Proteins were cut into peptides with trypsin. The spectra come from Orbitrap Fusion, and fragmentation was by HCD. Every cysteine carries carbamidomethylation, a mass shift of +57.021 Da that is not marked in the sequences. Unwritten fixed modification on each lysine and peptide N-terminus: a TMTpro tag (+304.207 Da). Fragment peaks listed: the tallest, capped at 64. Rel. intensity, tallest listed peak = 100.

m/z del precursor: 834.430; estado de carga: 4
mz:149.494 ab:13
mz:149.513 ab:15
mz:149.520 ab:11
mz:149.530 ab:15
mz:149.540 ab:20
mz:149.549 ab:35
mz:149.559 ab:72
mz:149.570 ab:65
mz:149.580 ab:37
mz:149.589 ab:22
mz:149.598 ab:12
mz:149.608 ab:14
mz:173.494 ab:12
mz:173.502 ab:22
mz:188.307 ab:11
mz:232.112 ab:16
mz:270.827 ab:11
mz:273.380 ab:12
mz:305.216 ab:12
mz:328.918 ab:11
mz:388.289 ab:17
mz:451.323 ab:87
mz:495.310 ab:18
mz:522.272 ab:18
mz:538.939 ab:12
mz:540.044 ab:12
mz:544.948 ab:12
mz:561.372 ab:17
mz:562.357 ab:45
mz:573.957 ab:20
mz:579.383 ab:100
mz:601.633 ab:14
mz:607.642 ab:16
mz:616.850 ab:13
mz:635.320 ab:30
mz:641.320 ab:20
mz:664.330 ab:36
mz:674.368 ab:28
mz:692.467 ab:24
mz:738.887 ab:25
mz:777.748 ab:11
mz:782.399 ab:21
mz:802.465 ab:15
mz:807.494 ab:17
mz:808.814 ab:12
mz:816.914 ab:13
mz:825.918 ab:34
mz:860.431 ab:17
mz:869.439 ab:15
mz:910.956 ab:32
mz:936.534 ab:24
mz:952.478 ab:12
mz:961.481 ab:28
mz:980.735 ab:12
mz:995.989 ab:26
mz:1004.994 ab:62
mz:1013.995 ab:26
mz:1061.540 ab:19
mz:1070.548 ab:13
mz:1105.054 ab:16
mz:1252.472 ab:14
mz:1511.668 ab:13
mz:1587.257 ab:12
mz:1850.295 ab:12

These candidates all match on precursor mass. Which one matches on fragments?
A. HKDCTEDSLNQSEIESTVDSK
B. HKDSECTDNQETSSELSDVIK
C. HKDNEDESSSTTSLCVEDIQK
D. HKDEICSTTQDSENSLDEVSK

C (HKDNEDESSSTTSLCVEDIQK). How many b and y ions does each candidate match? 2 for A, 2 for B, 14 for C and 3 for D.

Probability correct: 99%
Annotated peaks: 305.22 (cleaved tag), 451.32 (y1), 495.31 (b3 2+), 561.37 (y2-H2O), 562.36 (y2-NH3), 579.38 (y2), 616.85 (b5 2+), 674.37 (b6 2+), 692.47 (y3), 738.89 (b7 2+), 782.40 (b8 2+), 807.49 (y4), 816.91 (b9-H2O 2+), 825.92 (b9 2+), 860.43 (b10-H2O 2+), 869.44 (b10 2+), 910.96 (b11-H2O 2+), 936.53 (y5), 961.48 (b12-H2O 2+), 1004.99 (b13-H2O 2+), 1014.00 (b13 2+), 1061.54 (b14-H2O 2+), 1070.55 (b14 2+)